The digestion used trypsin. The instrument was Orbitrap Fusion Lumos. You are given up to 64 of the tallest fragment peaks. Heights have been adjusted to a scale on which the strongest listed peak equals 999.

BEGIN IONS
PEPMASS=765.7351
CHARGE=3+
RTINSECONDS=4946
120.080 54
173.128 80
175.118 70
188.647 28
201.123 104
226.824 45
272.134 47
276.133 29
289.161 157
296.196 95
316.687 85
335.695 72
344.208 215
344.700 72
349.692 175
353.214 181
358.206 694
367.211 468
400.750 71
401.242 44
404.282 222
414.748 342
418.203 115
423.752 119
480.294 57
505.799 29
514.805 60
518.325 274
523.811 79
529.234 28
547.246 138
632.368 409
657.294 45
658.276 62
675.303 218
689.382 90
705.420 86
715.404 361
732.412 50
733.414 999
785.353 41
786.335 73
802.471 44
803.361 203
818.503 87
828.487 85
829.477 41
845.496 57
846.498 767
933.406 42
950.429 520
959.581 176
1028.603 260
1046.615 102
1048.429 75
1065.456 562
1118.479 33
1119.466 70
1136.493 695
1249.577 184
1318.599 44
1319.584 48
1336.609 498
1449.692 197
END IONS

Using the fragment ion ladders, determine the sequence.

The precursor at m/z 765.7351, charge 3+, has a neutral mass of 2294.183 Da.

y series, C-terminal end first, starting from the mass of water plus a proton (19.018):
y1 175.118: +156.100 = R
y2 289.161: +114.043 = N
y3 418.203: +129.042 = E
y4 547.246: +129.043 = E
y5 675.303: +128.057 = Q
y6 803.361: +128.058 = Q
y7 950.429: +147.068 = F
y8 1065.456: +115.027 = D
y9 1136.493: +71.037 = A
y10 1249.577: +113.084 = L/I
y11 1336.609: +87.032 = S
y12 1449.692: +113.083 = L/I
Remainder from the last y ion to MH+: 845.50 = a gap, not read here

b-ion ladder, read starting at the N-terminus, from a single proton (1.007):
b1 404.282: +403.275 = V with the terminal +304.21
b2 518.325: +114.043 = N
b3 632.368: +114.043 = N
b4 733.414: +101.046 = T
b5 846.498: +113.084 = L/I
b6 959.581: +113.083 = L/I
b7 1046.615: +87.034 = S

matched_peptide = (+304.21)-VNNTLISLADFQQEENR; calculated_mass = 2294.183 Da. The steps do not tell L from I, so the letters chosen there are not shown by the ladders.

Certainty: 0.99
Marked peaks: {"F immonium": 120.080, "int. IS-CO": 173.128, "y_1": 175.118, "int. IS": 201.123, "y_2-NH3": 272.134, "int. FQ": 276.133, "y_2": 289.161, "b_1": 404.282, "y_3": 418.203, "b_2": 518.325, "y_4-H2O": 529.234, "y_4": 547.246, "b_3": 632.368, "y_5-H2O": 657.294, "y_5-NH3": 658.276, "y_5": 675.303, "a_4": 705.420, "b_4-H2O": 715.404, "b_4": 733.414, "y_6-H2O": 785.353, "y_6-NH3": 786.335, "y_6": 803.361, "a_5": 818.503, "b_5-H2O": 828.487, "b_5-NH3": 829.477, "b_5": 846.498, "y_7-NH3": 933.406, "y_7": 950.429, "b_6": 959.581, "b_7-H2O": 1028.603, "b_7": 1046.615, "y_8-NH3": 1048.429, "y_8": 1065.456, "y_9-H2O": 1118.479, "y_9-NH3": 1119.466, "y_9": 1136.493, "y_10": 1249.577, "y_11-H2O": 1318.599, "y_11-NH3": 1319.584, "y_11": 1336.609, "y_12": 1449.692}